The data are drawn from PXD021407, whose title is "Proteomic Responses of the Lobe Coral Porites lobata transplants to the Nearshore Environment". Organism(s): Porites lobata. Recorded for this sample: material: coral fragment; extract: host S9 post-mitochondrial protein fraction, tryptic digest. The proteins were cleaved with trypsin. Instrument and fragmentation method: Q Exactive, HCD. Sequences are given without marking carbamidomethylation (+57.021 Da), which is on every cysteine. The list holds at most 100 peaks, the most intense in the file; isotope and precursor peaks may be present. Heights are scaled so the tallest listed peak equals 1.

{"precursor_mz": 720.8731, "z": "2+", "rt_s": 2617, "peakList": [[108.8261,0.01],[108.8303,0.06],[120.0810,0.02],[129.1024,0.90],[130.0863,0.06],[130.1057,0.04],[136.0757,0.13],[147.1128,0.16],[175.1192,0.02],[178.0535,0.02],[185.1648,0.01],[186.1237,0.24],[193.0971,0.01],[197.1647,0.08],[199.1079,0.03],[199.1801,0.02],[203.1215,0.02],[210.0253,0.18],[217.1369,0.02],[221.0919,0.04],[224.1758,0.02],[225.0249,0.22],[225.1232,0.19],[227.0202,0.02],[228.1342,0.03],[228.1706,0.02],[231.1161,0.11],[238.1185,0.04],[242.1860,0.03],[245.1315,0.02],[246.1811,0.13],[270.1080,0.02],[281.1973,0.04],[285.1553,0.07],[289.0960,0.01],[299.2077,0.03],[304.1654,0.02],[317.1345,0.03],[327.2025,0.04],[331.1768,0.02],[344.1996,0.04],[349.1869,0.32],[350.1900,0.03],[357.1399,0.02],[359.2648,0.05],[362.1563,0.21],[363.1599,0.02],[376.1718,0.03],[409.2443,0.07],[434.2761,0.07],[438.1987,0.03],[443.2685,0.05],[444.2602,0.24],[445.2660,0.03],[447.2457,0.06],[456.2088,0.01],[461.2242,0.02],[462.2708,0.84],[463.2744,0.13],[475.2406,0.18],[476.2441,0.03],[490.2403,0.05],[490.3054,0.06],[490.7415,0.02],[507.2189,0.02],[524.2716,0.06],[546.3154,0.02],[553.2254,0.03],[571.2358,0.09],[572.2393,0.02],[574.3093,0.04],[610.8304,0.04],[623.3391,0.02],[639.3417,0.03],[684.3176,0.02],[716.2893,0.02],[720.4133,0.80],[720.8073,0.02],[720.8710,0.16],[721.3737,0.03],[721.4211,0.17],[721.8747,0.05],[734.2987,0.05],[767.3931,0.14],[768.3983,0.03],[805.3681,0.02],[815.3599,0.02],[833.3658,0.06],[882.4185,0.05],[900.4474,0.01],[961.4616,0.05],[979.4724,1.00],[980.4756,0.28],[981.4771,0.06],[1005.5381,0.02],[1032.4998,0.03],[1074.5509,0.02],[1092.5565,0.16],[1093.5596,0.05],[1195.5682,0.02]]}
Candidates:
* YGKLPDGSVDYVK	firm, 99%
Modified residues: none
Molecular formula: C66H101N15O21
Calculated monoisotopic mass: 1439.7296 Da
Mass error: +1.4 ppm
Share of listed intensity explained: 64%
Bond coverage: 11 of 12
Measured neutral mass: 1439.732 Da
Stretches of unproven order: G7-S8
Assignments:
979.4724,y9
129.1024,y1-H2O
462.2708,b4
349.1869,b3
980.4756,y9+i
186.1237,int. GK
444.2602,b4-H2O
1092.5565,y10
147.1128,y1
720.8710,p²⁺
767.3931,y7
136.0757,imm. Y
463.2744,b4+i
246.1811,y2
571.2358,int. PDGSVD
409.2443,y3
434.2761,a4
981.4771,y9+2i
130.0863,y1-NH3
524.2716,y4
961.4616,y9-H2O
1093.5596,y10+i
882.4185,y8
490.2403,y9²⁺
721.8747,p²⁺+2i
130.1057,y1-H2O+i
221.0919,b2
610.8304,y11²⁺
299.2077,int. GKL
350.1900,b3+i
768.3983,y7+i
242.1860,int. KL
721.3737,p²⁺+i
445.2660,b4-H2O+i
1032.4998,b10
639.3417,y12²⁺
331.1768,b3-H2O
270.1080,int. PDG
357.1399,int. PDGS
623.3391,y5
490.7415,y9²⁺+i
572.2393,int. PDGSVD+i
228.1706,y2-H2O
1195.5682,b11
1074.5509,y10-H2O
900.4474,b9-NH3
193.0971,a2
456.2088,int. PDGSV